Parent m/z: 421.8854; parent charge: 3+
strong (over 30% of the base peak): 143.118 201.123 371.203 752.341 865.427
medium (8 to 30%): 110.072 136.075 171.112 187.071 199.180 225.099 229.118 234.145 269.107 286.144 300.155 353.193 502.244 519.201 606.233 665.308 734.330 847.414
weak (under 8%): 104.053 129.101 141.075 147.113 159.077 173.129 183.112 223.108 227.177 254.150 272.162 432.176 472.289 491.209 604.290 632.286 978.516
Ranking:
#1 VADLLSYMHSK | confident
Modified residues: none
Formula: C56H90N14O17S
Bonds covered: 9 of 10
Protein: Glyceraldehyde-3-phosphate dehydrogenase (gapdh-2, A0AAD8CQR7)
Position in protein: 324-334
Observed mass: 1262.634 Da
Order taken from the database: V1-A2
Labelled peaks: 104.053: imm(M), 110.072: imm(H), 129.101: y1-H2O, 136.075: imm(Y), 143.118: a2, 147.113: y1, 159.077: internal-AD-CO, 171.112: b2, 173.129: internal-LS-CO, 183.112: internal-LS-H2O, 187.071: internal-AD, 199.180: internal-LL-CO, 201.123: internal-LS, 225.099: internal-HS, 227.177: internal-LL, 229.118: internal-DL, 234.145: y2, 269.107: internal-MH, 286.144: b3, 300.155: internal-ADL, 353.193: y3-H2O, 371.203: y3, 502.244: y4, 519.201: internal-SYMH, 665.308: y5, 734.330: y6-H2O, 752.341: y6, 847.414: y7-H2O, 865.427: y7, 978.516: y8

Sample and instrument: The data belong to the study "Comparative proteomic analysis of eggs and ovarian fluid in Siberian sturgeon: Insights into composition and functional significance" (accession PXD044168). Sampled organism(s): Acipenser baerii. Proteolysis: trypsin. What were the spectra measured on? Orbitrap Exploris 480.